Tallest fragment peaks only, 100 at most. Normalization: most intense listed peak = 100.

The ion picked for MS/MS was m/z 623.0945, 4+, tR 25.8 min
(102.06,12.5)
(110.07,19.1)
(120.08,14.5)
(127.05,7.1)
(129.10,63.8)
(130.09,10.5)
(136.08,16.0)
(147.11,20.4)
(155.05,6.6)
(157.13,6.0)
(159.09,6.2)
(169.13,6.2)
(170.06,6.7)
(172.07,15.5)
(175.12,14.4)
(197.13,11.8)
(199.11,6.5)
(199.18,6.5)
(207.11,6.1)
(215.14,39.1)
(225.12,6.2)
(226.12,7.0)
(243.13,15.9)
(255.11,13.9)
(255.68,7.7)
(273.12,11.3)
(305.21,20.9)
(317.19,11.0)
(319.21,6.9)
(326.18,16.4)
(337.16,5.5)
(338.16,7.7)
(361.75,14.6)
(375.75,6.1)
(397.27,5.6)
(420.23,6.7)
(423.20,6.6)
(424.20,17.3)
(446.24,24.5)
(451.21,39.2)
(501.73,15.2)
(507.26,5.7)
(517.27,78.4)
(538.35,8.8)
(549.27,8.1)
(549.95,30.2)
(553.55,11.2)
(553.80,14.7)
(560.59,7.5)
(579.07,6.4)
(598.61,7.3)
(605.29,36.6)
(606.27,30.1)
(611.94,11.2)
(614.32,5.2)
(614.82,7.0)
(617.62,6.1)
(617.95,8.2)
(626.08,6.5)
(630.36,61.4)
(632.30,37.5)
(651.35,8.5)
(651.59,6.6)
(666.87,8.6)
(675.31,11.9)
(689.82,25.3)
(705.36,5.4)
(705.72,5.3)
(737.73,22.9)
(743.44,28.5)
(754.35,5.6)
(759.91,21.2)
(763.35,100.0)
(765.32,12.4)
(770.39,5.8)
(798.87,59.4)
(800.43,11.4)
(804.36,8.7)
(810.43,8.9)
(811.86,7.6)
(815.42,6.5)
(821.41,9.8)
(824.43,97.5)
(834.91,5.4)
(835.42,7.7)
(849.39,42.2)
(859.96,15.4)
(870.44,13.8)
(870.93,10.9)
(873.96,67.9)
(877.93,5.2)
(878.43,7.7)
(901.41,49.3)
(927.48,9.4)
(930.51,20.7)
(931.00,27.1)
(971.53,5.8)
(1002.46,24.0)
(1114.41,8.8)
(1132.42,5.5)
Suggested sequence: RGKPVVLAASTHDGEEVLIAEAAR [high]
Elemental formula: C107H181N33O35 | Calculated monoisotopic mass: 2488.3398 Da | Cleavages seen: 14 of 23 | From protein: 3-deoxy-D-manno-octulosonic acid transferase (Amuc_0474, B2UNU2) | Organism: Akkermansia muciniphila | Order taken from the database: R1-V5, A9-T11, H12-D13, G14-E15
Fragment matches: imm E at 102.06, imm H at 110.07, y1 at 175.12, y3 at 317.19, b6^2+ at 319.21, b7^2+ at 375.75, y4 at 446.24, y5 at 517.27, b5 at 538.35, b16^3+ at 549.95, y6 at 630.36, y19^3+ at 651.35, b13^2+ at 666.87, y13^2+ at 705.36, y7 at 743.44, b15^2+ at 759.91, b16-H2O^2+ at 815.42, b16^2+ at 824.43, y16^2+ at 834.91, y16^2+ 13C at 835.42, y17^2+ at 870.44, b17^2+ at 873.96, b18^2+ at 930.51, b18^2+ 13C at 931.00

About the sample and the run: The sample was prepared from Akkermansia muciniphila ATCC BAA-835. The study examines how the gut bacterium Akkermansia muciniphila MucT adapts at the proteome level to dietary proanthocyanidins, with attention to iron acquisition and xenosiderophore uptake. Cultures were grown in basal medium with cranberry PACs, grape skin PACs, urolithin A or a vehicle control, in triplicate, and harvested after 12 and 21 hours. Experimental condition: strain: MucT (ATCC BAA-835); material: cells; medium: basal medium; treatment: vehicle control; time: 12 h. The proteins were cleaved with trypsin. The mass spectrometer used was Orbitrap Exploris 480, with HCD as the fragmentation method.